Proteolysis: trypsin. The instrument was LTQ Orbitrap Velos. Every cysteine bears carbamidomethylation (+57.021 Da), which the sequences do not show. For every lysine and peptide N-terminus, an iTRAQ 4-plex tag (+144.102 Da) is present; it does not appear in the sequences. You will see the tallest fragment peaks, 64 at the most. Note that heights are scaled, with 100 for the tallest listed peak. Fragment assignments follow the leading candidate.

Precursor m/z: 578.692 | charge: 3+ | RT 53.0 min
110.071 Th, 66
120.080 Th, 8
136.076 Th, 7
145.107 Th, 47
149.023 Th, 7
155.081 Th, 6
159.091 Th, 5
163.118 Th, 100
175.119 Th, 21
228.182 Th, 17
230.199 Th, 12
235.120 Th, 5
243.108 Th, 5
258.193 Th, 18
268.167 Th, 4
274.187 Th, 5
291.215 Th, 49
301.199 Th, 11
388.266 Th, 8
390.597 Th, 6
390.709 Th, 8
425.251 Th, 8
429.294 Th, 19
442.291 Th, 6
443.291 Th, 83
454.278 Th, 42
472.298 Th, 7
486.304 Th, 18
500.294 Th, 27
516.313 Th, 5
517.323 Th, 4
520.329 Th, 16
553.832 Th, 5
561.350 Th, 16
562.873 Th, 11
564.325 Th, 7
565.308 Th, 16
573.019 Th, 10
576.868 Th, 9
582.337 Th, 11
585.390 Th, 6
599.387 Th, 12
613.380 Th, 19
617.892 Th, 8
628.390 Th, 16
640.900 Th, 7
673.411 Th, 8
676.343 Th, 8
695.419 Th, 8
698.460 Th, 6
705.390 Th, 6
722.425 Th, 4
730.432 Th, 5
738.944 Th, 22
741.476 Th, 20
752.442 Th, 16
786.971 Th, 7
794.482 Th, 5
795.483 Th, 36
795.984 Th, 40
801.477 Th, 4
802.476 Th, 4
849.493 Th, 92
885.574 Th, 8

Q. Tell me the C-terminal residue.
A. Lysine, K.

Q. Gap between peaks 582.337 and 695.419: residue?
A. A difference of 113.082 is observed; it matches leucine or isoleucine (L/I), residue mass 113.084.

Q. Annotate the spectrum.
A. 291.215 -> y1 +K; 454.278 -> y2 +Y; 582.337 -> y3 +Q; 695.419 -> y4 +L; 752.442 -> y5 +G; 849.493 -> y6 +P; 425.251 -> y6++; 561.350 -> y7++ +K; 617.892 -> y8++ +L; 738.944 -> y10++ +NQ; 258.193 -> b1 +L; 500.294 -> b3 +NQ; 613.380 -> b4 +L; 885.574 -> b5 +K; 443.291 -> b5++; 520.329 -> b7++ +PG; 576.868 -> b8++ +L; 640.900 -> b9++ +Q; 722.425 -> b10++ +Y; 274.187 -> y1-NH3; 564.325 -> y3-H2O; 565.308 -> y3-NH3; 673.411 -> y9-NH3++; 730.432 -> y10-NH3++; 230.199 -> a1; 472.298 -> a3; 573.019 -> precursor-NH3+++; 155.081 -> int PG; 243.108 -> int NQ; 268.167 -> int PGL; 628.390 -> int NQLK; 136.076 -> immonium Y

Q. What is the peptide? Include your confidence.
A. LNQLKPGLQYK
Posterior probability: 99%

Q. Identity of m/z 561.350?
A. For m/z 561.350, the assignment is y7++: the last 7 residues (KPGLQYK), charge 2+.

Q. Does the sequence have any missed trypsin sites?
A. No, none.

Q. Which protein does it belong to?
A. Interleukin enhancer-binding factor 3 (ILF3, Q12906), residues 409 to 419.